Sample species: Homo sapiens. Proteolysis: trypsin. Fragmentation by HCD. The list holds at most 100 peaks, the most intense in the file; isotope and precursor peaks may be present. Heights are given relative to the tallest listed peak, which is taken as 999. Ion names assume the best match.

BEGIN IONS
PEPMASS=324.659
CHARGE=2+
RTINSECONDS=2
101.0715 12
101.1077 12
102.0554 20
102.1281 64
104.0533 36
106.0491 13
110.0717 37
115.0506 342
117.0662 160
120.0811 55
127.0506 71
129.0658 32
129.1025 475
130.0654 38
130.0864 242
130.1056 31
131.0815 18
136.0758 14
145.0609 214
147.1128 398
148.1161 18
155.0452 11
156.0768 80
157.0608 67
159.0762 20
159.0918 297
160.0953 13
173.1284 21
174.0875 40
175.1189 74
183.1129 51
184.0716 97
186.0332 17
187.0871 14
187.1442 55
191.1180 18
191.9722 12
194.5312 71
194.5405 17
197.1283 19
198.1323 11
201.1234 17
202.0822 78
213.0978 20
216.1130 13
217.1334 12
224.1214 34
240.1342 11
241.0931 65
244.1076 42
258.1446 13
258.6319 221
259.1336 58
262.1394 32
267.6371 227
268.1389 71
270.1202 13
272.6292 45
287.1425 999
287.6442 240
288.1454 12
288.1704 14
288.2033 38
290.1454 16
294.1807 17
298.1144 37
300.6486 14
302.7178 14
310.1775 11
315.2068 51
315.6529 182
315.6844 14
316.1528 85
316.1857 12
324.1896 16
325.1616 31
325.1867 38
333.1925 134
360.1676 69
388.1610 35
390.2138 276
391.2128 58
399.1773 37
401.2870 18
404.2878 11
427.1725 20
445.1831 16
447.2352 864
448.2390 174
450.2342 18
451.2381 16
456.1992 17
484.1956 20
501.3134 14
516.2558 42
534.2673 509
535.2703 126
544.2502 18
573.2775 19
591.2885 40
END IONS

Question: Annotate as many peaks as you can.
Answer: y6-H2O^2 (287.14), y4 (447.24), y5 (534.27), y1-H2O (129.10), y1 (147.11), b2 (115.05), immonium W (159.09), y3 (390.21), y1-NH3 (130.09), y6-H2O^2 iso1 (287.64), y5^2 (267.64), y5-H2O^2 (258.63), int(GS) (145.06), p-H2O^2 (315.65), y4 iso1 (448.24), int(GS-CO) (117.07), y2 (333.19), y5 iso1 (535.27), b3-H2O (184.07), p-H2O^2 iso1 (316.15), b3 (202.08), int(GS-H2O) (127.05), y5^2 iso1 (268.14), b4-H2O (241.09), y5-H2O^2 iso1 (259.13), int(GW) (244.11), y5-H2O (516.26), a3 (174.09), y6 (591.29), b5-H2O (298.11), int(SGGW) (388.16), y4^2 (224.12), y1-H2O iso1 (130.11), b6-H2O (484.20), y6-H2O (573.28), y1 iso1 (148.12), immonium W iso1 (160.10), int(GW-CO) (216.11), immonium K (101.11), y6-H2O^2 iso2 (288.15)

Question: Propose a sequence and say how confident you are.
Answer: GGSGGWK [confident]

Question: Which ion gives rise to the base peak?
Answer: m/z 287.1425 is assigned as y6-H2O^2, that is, the last 6 residues (GSGGWK), charge 2+ after loss of water.

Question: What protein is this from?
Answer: Protein-glutamine gamma-glutamyltransferase K (TGM1, P22735), residues 188 to 194.

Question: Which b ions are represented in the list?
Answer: b2 and b3.

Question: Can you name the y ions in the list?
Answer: y1, y2, y3, y4, y5 and y6.